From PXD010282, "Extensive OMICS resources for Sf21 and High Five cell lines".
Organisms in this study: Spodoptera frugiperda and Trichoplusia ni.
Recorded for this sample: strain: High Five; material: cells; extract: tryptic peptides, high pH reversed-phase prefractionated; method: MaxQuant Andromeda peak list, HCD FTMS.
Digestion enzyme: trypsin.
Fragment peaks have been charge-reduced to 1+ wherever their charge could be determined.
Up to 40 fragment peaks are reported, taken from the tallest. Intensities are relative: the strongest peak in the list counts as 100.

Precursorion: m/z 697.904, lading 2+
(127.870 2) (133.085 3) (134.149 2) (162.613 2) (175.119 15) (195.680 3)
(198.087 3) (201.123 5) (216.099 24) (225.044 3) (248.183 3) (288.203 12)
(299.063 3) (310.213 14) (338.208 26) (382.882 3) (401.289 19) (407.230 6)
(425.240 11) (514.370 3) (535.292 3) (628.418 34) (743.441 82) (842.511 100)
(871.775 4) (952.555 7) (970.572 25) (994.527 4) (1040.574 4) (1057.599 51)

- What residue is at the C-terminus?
  Arginine (R).

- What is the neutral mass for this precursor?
  First m/z − 1.00728, then × 2: 1393.793 Da.

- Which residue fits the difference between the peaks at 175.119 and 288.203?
  Measured gap 113.084 versus residue mass 113.084: a match to leucine or isoleucine (L/I).

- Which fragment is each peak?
  y1 at 175.119, y2 at 288.203, y3 at 401.289, y4 at 514.370, y5 at 628.418, y6 at 743.441, y7 at 842.511, y8 at 970.572, y9 at 1057.599, b3 at 338.208, b4 at 425.240, b9 at 994.527, y8-H2O at 952.555, y9-NH3 at 1040.574, b4-H2O at 407.230, b5-H2O at 535.292, a3 at 310.213, SQ-H2O internal at 198.087, IS internal at 201.123, SQ internal at 216.099

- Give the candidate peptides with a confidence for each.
  (pyro)-QLISQVDNIILR
Estimated probability: 99%
Other candidates: n/a